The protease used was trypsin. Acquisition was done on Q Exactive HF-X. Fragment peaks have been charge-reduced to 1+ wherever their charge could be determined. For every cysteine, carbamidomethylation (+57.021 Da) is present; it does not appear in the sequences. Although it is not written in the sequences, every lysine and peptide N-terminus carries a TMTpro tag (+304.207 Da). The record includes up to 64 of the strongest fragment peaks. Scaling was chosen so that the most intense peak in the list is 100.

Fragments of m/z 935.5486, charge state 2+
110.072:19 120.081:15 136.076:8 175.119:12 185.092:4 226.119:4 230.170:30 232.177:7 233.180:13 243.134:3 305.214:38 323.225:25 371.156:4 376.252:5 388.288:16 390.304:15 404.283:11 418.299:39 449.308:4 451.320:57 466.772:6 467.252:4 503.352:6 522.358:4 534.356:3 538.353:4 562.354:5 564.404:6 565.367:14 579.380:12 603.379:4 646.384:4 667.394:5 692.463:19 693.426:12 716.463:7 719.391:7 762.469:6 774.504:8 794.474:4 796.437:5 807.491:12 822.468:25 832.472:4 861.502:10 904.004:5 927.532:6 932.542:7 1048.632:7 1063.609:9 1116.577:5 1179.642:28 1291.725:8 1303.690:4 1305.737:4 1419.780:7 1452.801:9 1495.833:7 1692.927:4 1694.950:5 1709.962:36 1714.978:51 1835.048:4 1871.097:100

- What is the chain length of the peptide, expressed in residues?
  Peptide length = 10 residues.

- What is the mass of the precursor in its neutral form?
  Mass (neutral) 1869.083 Da, computed as (m/z − 1.00728) × 2.

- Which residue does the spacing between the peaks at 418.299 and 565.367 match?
  Gap: 147.068 | Match: phenylalanine (F) | Residue mass: 147.068

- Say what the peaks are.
  451.32: y1; 579.38: y2; 692.46: y3; 807.49: y4; 1048.63: y6; 1305.74: y8; 1452.80: y9; 418.30: b1; 565.37: b2; 693.43: b3; 822.47: b4; 1063.61: b6; 1291.73: b8; 1419.78: b9; 562.35: y2-NH3; 390.30: a1; 794.47: a4; 120.08: Imm-F; 305.21: intact tag

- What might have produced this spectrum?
  #1 LFQELQDLQK | 99%

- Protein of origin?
  Rho guanine nucleotide exchange factor 10-like protein (ARHGEF10L, A0A9F5IH16), residues 657 to 666.

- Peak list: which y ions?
  y1, y2, y3, y4, y6, y8 and y9.

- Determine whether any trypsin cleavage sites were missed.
  No missed sites.